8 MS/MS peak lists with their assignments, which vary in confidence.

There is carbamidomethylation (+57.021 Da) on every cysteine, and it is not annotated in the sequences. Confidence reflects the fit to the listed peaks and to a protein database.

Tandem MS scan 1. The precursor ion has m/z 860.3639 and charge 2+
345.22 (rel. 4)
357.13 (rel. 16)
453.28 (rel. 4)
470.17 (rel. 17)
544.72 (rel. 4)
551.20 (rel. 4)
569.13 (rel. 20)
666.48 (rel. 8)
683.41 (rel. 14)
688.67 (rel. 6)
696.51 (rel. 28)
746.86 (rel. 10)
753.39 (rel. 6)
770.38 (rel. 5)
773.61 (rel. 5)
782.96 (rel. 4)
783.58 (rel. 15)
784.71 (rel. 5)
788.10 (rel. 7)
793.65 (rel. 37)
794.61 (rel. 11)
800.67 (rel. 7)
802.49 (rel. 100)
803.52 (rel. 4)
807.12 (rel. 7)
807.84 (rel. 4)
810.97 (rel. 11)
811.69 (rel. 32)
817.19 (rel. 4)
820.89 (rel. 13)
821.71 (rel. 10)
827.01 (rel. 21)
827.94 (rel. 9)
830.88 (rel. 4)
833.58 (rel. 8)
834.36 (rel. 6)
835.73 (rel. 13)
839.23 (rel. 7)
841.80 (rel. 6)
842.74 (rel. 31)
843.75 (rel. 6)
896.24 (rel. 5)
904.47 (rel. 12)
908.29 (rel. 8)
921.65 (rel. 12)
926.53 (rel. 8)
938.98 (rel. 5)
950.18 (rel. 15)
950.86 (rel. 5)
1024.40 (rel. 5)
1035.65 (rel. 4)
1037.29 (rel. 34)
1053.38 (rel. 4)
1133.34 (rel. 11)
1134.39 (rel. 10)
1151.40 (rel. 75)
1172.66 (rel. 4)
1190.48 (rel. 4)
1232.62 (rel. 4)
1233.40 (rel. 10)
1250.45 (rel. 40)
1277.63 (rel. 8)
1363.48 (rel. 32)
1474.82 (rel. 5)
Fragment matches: 345.22 is y(3) +PTK | 950.18 is y(8) | 1037.29 is y(9) +S | 1151.40 is y(10) +N | 1250.45 is y(11) +V | 1363.48 is y(12) +I | 746.86 is y(13)++ +E | 357.13 is b(3) +NLE | 470.17 is b(4) +I | 569.13 is b(5) +V | 683.41 is b(6) +N | 770.38 is b(7) +S | 1024.40 is b(9) +SS[Phospho] | 1053.38 is y(10)-H3PO4 | 1133.34 is y(10)-H2O | 1233.40 is y(11)-NH3 | 453.28 is b(4)-NH3 | 551.20 is b(5)-H2O | 753.39 is b(7)-NH3 | 926.53 is b(9)-H3PO4 | 1190.48 is b(11)-H2O | 1277.63 is b(12)-H3PO4 | 811.69 is prec-H3PO4++
Peptide candidates:
1. NLEIVNSSS[Phospho]PSS[Phospho]PTK, probability 40%
2. NLEIVNSS[Phospho]SPSS[Phospho]PTK, probability 35%
3. NLEIVNSSS[Phospho]PS[Phospho]SPTK, probability 10%
4. NLEIVNSS[Phospho]SPS[Phospho]SPTK, probability 10%
Species: Arabidopsis thaliana

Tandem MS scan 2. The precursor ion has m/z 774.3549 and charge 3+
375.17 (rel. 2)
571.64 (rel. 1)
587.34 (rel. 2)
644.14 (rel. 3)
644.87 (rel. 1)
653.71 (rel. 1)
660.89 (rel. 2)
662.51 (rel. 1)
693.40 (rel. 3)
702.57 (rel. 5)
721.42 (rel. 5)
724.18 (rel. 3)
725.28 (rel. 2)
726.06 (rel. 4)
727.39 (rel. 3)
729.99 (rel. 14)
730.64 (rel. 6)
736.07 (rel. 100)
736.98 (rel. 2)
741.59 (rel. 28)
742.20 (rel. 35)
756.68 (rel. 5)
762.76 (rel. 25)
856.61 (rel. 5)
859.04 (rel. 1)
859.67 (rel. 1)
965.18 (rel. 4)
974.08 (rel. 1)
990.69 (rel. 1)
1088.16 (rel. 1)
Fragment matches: 856.61 is y(15)++ | 741.59 is prec-H3PO4+++
Peptide candidates:
1. EIVTS[Phospho]PGRDRDDQGKPDNNK, probability 80%
2. EIVT[Phospho]SPGRDRDDQGKPDNNK, probability 10%

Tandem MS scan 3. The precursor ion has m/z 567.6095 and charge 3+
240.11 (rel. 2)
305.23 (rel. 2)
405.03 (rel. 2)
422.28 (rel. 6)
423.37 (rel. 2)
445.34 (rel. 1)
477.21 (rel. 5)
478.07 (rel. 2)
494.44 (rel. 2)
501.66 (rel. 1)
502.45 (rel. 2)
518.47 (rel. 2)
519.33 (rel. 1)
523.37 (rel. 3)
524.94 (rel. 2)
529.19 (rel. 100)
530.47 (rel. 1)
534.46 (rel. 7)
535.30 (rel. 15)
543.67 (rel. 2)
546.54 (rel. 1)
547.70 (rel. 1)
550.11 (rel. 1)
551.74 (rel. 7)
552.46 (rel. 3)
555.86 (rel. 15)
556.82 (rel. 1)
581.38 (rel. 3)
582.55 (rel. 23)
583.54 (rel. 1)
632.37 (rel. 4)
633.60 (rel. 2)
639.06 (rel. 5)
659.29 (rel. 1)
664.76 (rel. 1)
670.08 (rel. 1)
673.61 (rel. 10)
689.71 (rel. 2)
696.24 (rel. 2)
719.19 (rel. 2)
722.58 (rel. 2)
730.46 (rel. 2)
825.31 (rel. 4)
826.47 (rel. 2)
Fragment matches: 305.23 is y(3) +ASK | 581.38 is y(5) +FE | 825.31 is y(7) +ED | 477.21 is y(8)++ +K | 582.55 is y(10)++ +PL | 639.06 is y(11)++ +L | 722.58 is y(12)++ +S[Phospho] | 673.61 is y(12)-H3PO4++ | 494.44 is b(8)-H2O++ | 535.30 is prec-H3PO4+++ | 826.47 is y(7) iso1
Peptide candidates:
1. EKS[Phospho]LPLKEDFEASK, probability 99%
PTMs: phosphorylation on S3; Elemental formula: C72H118N17O28P; Mass error: -0.2 ppm; Stretches of unproven order: E1-K2, P5-L6, E8-D9, F10-E11, A12-K14

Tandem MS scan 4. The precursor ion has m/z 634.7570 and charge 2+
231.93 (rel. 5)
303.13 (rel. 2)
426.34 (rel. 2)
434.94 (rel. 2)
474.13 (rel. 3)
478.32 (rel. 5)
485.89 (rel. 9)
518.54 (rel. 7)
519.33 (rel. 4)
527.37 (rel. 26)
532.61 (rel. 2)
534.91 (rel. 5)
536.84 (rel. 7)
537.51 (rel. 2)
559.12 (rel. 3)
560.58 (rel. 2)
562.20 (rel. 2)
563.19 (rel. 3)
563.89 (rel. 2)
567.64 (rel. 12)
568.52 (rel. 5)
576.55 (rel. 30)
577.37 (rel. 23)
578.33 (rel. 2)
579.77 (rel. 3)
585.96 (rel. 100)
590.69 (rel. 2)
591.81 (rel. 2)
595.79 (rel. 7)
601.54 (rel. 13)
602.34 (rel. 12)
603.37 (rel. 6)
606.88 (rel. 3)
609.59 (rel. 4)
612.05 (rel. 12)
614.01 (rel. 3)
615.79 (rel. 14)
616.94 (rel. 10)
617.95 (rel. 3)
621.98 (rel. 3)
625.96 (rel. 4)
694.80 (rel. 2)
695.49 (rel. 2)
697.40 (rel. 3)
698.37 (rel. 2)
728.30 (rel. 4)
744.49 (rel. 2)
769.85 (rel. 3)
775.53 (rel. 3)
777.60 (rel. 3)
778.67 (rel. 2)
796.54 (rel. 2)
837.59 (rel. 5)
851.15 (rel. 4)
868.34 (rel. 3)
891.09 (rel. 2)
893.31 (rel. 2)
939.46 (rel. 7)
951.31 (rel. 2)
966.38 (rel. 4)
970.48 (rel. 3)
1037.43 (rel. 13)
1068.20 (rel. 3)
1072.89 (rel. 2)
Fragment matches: 231.93 is y(2) +NV | 303.13 is y(3) +A | 697.40 is y(6) +RS[Phospho]A | 728.30 is b(6) | 966.38 is b(8) +S[Phospho]A | 1037.43 is b(9) +A | 576.55 is b(10)++ +N | 970.48 is y(9)-H3PO4 | 485.89 is y(9)-H3PO4++ | 474.13 is b(5)-H3PO4 | 868.34 is b(8)-H3PO4 | 939.46 is b(9)-H3PO4 | 527.37 is b(10)-H3PO4++ | 585.96 is prec-H3PO4++
Peptide candidates:
1. SLGS[Phospho]FRS[Phospho]AANV, probability 85%
2. S[Phospho]LGSFRS[Phospho]AANV, probability 5%
PTMs: phosphorylation on S4 and phosphorylation on S7; Elemental formula: C47H79N15O22P2; Mass error: -0.4 ppm; Stretches of unproven order: S1-F5, S7-A8

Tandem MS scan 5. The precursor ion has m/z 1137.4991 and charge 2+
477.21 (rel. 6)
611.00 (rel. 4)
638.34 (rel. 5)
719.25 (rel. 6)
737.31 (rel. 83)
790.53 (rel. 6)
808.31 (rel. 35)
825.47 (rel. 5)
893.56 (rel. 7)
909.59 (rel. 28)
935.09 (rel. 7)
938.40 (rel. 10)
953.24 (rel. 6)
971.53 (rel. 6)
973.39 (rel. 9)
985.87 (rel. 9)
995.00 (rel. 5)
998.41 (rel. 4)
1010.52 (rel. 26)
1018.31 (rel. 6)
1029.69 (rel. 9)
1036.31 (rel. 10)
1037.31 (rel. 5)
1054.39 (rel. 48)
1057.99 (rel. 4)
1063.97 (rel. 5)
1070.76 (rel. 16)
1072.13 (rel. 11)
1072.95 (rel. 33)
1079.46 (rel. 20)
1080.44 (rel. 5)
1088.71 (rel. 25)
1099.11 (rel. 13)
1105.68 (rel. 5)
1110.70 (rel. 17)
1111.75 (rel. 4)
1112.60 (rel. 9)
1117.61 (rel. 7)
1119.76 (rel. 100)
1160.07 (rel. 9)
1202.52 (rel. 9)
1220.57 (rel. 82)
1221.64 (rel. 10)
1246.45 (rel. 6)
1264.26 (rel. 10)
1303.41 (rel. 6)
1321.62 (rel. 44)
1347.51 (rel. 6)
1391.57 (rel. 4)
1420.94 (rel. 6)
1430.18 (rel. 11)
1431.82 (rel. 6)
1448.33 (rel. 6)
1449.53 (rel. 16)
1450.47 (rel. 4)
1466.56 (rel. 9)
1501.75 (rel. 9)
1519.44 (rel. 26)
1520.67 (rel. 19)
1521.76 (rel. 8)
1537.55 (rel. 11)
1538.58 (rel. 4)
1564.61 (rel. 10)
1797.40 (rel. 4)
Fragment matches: 477.21 is y(4) | 737.31 is y(6) +PY | 808.31 is y(7) +A | 1010.52 is y(9) +TT | 1220.57 is y(11) +PL | 611.00 is y(11)++ | 1321.62 is y(12) +T | 1520.67 is y(14) +AQ | 985.87 is y(18)++ | 1029.69 is y(19)++ +S | 1072.95 is y(20)++ +S | 953.24 is b(9) | 1054.39 is b(10) +T | 1466.56 is b(14) | 1537.55 is b(15) +A | 719.25 is y(6)-H2O | 1202.52 is y(11)-H2O | 1431.82 is y(13)-H2O | 893.56 is y(17)-H2O++ | 1063.97 is y(20)-H2O++ | 1036.31 is b(10)-H2O | 1246.45 is b(12)-H2O | 1347.51 is b(13)-H2O | 1449.53 is b(14)-NH3 or y(13) | 1088.71 is prec-H3PO4++ | 1221.64 is y(11) iso1 | 1521.76 is y(14) iso1 | 1538.58 is b(15) iso1
Peptide candidates:
1. [Acetyl]-SSSS[Phospho]PDAAQTPLTTAPYGSWK, probability 90%
2. [Acetyl]-SSS[Phospho]SPDAAQTPLTTAPYGSWK, probability 5%
PTMs: acetylation on the N-terminus and phosphorylation on S4; Elemental formula: C96H145N24O38P; Mass error: -2.3 ppm; Stretches of unproven order: S4-A7, A8-Q9, P11-L12, P16-Y17, G18-K21

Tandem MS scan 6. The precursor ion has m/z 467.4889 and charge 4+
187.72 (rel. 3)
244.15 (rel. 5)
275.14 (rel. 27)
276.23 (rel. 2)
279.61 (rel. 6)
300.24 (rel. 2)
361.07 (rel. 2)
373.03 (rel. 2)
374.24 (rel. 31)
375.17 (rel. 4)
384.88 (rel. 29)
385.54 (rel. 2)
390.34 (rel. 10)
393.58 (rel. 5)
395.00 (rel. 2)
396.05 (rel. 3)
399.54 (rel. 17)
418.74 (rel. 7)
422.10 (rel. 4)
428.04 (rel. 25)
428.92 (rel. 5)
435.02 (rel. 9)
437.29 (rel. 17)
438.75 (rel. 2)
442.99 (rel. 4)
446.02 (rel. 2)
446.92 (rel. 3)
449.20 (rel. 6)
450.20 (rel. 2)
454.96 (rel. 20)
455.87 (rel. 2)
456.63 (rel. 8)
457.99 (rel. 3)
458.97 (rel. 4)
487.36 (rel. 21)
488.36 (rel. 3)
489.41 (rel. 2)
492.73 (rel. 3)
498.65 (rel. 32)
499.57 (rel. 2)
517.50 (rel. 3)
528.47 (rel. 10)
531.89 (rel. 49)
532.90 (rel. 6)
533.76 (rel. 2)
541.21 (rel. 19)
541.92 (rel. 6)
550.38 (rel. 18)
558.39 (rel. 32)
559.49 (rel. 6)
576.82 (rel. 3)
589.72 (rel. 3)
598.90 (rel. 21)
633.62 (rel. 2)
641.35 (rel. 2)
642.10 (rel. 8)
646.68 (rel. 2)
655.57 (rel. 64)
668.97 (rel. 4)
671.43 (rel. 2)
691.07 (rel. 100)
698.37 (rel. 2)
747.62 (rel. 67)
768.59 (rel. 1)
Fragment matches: 275.14 is y(3) +GAK | 374.24 is y(4) +V | 487.36 is y(5) +L | 558.39 is y(6) +A | 671.43 is y(7) +L | 384.88 is y(8)++ +P | 550.38 is b(8)++ | 598.90 is b(9)++ +P | 399.54 is b(9)+++ | 655.57 is b(10)++ +L | 437.29 is b(10)+++ | 691.07 is b(11)++ +A | 747.62 is b(12)++ +L | 498.65 is b(12)+++ | 531.89 is b(13)+++ +V | 642.10 is b(11)-H3PO4++ | 541.21 is b(8)-H2O++ or y(6)-NH3 | 375.17 is y(4) iso1 | 488.36 is y(5) iso1 | 559.49 is y(6) iso1
Peptide candidates:
1. RHRTLS[Phospho]S[Phospho]TPLALVGAK, probability 35%
2. RHRT[Phospho]LS[Phospho]STPLALVGAK, probability 25%
3. RHRTLS[Phospho]ST[Phospho]PLALVGAK, probability 15%
4. RHRT[Phospho]LSS[Phospho]TPLALVGAK, probability 10%

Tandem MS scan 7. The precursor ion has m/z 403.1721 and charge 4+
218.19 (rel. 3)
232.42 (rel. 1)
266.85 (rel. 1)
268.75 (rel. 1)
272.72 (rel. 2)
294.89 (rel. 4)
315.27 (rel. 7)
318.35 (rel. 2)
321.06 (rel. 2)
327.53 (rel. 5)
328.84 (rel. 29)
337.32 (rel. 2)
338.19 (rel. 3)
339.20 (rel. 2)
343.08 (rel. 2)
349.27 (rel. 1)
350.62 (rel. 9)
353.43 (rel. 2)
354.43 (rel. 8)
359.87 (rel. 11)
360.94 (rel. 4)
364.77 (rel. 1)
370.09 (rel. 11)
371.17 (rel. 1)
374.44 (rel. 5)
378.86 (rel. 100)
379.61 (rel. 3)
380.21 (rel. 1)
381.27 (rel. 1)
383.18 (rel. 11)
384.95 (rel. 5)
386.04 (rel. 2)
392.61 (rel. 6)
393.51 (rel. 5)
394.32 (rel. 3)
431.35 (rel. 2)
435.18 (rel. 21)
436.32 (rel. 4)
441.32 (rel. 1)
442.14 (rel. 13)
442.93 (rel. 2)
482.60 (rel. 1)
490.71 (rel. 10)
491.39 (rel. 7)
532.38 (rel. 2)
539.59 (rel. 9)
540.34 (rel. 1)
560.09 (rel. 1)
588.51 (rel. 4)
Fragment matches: 338.19 is y(2) +YR | 435.18 is y(3) +P | 442.14 is b(7)-H3PO4++ | 490.71 is b(8)-H3PO4++ | 539.59 is b(8)++ or b(9)-H3PO4++ | 378.86 is prec-H3PO4++++ | 436.32 is y(3) iso1
Peptide candidates:
1. GRNYS[Phospho]RS[Phospho]PPPYR, probability 80%
2. GRNY[Phospho]SRS[Phospho]PPPYR, probability 10%

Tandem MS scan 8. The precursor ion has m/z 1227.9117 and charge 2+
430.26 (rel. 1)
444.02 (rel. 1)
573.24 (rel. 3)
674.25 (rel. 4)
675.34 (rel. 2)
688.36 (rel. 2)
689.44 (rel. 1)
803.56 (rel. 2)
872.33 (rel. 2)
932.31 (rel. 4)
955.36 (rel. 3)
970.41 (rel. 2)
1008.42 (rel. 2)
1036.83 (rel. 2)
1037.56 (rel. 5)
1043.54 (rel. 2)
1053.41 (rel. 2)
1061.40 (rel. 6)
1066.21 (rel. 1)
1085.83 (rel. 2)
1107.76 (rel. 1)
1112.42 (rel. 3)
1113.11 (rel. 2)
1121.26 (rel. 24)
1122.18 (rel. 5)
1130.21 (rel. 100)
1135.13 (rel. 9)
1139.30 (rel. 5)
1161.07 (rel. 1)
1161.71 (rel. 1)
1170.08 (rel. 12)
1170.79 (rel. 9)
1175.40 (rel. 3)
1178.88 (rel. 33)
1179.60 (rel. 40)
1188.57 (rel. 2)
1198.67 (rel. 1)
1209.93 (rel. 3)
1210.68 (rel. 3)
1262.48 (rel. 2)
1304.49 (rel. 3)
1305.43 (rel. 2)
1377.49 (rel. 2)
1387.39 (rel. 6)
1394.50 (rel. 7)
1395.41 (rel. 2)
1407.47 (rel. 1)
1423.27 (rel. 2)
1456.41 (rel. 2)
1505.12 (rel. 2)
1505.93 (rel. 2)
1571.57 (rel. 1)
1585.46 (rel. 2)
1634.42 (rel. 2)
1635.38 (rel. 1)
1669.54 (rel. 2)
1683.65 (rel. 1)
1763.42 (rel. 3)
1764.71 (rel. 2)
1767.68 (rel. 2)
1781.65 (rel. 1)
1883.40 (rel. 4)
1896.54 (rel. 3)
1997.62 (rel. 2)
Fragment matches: 573.24 is y(5) | 688.36 is y(6) +D | 1394.50 is y(11) | 1896.54 is y(15) | 1135.13 is y(18)++ +KDE | 674.25 is b(6) | 932.31 is b(8) +EE | 1061.40 is b(9) +E | 1175.40 is b(10) +N | 1304.49 is b(11) +E | 872.33 is y(8)-H3PO4 | 1053.41 is y(9)-H3PO4 | 1683.65 is y(14)-H3PO4 | 1763.42 is y(14)-H2O | 1085.83 is y(18)-H3PO4++ | 1387.39 is b(12)-H3PO4 | 1669.54 is b(14)-H3PO4 | 1178.88 is prec-H3PO4++ | 675.34 is b(6) iso1 | 689.44 is y(6) iso1 | 1305.43 is b(11) iso1 | 1395.41 is y(11) iso1
Peptide candidates:
1. ADKDEDEEENET[Phospho]S[Phospho]DDEAEPK, probability 99%
PTMs: phosphorylation on T12 and phosphorylation on S13; Elemental formula: C89H137N23O54P2; Mass error: -2.8 ppm; Stretches of unproven order: A1-D2, K3-E5, T12-D14, E16-K20

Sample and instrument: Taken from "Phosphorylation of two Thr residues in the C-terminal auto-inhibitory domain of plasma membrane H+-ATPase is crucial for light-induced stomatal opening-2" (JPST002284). Sample origin: Arabidopsis thaliana. Digestion protease: trypsin. Instrument | LTQ Orbitrap. Low-resolution MS/MS; allow 0.5 m/z on fragment masses.